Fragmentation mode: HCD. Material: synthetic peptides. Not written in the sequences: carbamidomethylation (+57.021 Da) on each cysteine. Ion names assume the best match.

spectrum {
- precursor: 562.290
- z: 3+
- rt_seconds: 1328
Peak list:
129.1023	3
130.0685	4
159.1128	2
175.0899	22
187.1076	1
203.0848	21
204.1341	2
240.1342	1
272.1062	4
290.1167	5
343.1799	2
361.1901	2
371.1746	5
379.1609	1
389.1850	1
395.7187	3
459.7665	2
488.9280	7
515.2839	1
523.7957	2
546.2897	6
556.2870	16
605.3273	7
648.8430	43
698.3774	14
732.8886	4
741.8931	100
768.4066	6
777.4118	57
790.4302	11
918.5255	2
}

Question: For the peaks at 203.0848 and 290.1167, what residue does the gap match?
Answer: It works out to 87.0319, which fits serine (S) (residue mass 87.0320).

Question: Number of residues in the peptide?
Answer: Residue count: 16.

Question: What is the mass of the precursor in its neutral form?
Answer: Take the m/z, subtract 1.00728, multiply what remains by 3, and you get 1683.848 Da.

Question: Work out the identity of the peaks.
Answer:
  204.1341 y2
  790.4302 y8
  395.7187 y8++
  918.5255 y9
  459.7665 y9++
  523.7957 y10++
  605.3273 y11++
  648.8430 y12++
  698.3774 y13++
  741.8931 y14++
  777.4118 y15++
  203.0848 b2
  290.1167 b3
  389.1850 b4
  129.1023 y1-H2O
  187.1076 y2-NH3
  515.2839 y10-NH3++
  732.8886 y14-H2O++
  768.4066 y15-H2O++
  272.1062 b3-H2O
  371.1746 b4-H2O
  175.0899 a2
  361.1901 a4
  556.2870 prec-H2O+++
  379.1609 int(SYQ)

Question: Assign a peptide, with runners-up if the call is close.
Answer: MASVSYQKPTSTTVGK
Est. probability: 99%